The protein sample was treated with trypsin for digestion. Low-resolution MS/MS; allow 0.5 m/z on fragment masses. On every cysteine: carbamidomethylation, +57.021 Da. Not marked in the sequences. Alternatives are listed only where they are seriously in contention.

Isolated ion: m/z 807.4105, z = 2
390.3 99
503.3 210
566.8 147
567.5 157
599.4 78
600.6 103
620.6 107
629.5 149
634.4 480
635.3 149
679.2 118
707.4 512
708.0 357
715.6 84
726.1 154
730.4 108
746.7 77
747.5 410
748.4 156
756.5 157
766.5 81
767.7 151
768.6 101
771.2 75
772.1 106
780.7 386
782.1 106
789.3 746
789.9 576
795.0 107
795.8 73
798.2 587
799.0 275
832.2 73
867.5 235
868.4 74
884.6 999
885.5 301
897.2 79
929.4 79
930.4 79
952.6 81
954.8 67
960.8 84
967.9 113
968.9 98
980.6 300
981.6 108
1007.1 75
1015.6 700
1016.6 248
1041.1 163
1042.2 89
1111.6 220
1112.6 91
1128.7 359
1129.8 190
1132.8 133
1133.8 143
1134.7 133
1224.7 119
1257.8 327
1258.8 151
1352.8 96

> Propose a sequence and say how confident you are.
AEGVELMHLMLQSR
ID confidence: secure

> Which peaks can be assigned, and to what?
884.6: y7, 1015.6: y8, 798.2: parent-H2O++, 707.4: y12++, 634.4: y5, 747.5: y6, 1128.7: y9, 1257.8: y10, 885.5: y7 iso1, 980.6: b9, 1016.6: y8 iso1, 867.5: b8, 1111.6: b10, 503.3: y4, 1129.8: y9 iso1, 748.4: y6 iso1, 1258.8: y10 iso1, 629.5: y10++, 635.3: y5 iso1, 1224.7: b11, 679.2: y11++, 730.4: b7, 981.6: b9 iso1, 772.1: y13++, 390.3: y3, 1352.8: b12, 1112.6: b10 iso1, 952.6: a9, 599.4: b6, 868.4: b8 iso1